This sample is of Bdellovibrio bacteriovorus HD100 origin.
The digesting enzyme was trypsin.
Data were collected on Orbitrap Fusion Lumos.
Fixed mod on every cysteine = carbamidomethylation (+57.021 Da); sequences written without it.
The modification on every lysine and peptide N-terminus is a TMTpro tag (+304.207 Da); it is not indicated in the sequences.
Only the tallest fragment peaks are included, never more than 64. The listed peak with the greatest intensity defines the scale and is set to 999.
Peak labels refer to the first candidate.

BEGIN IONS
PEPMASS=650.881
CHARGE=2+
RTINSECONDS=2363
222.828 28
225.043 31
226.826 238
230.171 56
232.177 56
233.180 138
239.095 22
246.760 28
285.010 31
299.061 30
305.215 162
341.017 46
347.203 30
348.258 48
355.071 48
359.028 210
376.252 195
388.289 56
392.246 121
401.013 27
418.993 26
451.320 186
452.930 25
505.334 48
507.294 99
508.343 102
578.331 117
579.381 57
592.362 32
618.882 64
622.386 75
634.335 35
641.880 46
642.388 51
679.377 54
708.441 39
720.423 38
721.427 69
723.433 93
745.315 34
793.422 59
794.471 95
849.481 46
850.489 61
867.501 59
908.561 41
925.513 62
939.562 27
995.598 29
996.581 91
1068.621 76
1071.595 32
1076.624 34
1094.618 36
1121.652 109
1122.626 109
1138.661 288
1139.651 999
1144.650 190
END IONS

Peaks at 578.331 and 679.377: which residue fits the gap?
Peak-to-peak difference 101.046; matches threonine (T), residue mass 101.048.

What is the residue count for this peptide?
A total of 7 residues.

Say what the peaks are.
b1 = 376.252; y1 = 451.320; whole tag = 305.215; b3 = 578.331; y2 = 508.343; b2 = 507.294; y5 = 794.471; y4 = 723.433; y3 = 622.386; y6 = 925.513; b5 = 793.422; b4 = 679.377; a1 = 348.258; prec-H2O(2+) = 641.880

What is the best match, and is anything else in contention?
AMATNGK
Assignment confidence: 0.99
Next best: -